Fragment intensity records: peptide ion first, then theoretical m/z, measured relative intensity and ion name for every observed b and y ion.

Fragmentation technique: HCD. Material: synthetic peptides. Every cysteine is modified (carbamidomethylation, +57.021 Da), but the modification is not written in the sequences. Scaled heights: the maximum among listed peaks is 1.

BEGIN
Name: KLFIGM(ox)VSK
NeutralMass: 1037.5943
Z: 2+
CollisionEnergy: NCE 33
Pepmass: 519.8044
mz,Relative intensity,ion
147.113,0.11,y1
234.145,0.24,y2
242.186,0.14,b2
333.213,0.09,y3
353.701,0.03,b6++
389.255,0.08,b3
399.215,0.02,y7++
446.752,0.02,b8++
480.249,0.04,y4
502.339,0.06,b4
537.270,0.42,y5
559.360,0.05,b5
650.354,0.33,y6
706.396,0.08,b6
797.423,1.00,y7
805.464,0.05,b7
892.496,0.06,b8
910.507,0.47,y8
END

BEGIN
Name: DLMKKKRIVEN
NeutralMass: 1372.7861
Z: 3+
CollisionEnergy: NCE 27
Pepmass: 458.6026
mz,Relative intensity,ion
133.061,0.49,y1
229.118,0.18,b2
262.103,0.02,y2
360.159,0.01,b3
361.172,0.01,y3
372.725,0.01,b6++
379.730,0.01,y6++
443.777,0.04,y7++
450.776,0.03,b7++
488.254,0.01,b4
507.318,0.16,b8++
507.825,0.21,y8++
556.852,0.20,b9++
573.345,0.79,y9++
616.349,0.01,b5
621.374,1.00,b10++
629.887,0.03,y10++
758.452,0.01,y6
886.547,0.02,y7
1014.642,0.01,y8
END

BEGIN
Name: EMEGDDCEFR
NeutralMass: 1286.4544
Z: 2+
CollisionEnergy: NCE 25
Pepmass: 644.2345
mz,Relative intensity,ion
175.119,0.19,y1
261.090,0.21,b2
322.187,0.28,y2
363.647,0.02,y5++
390.133,0.06,b3
421.161,0.02,y6++
449.672,0.05,y7++
451.230,0.19,y3
514.193,0.25,y8++
562.181,0.01,b5
579.713,0.10,y9++
611.261,0.27,y4
677.208,0.01,b6
726.288,0.40,y5
841.315,0.25,y6
898.336,1.00,y7
966.282,0.01,b8
1027.379,0.75,y8
1158.419,0.01,y9
END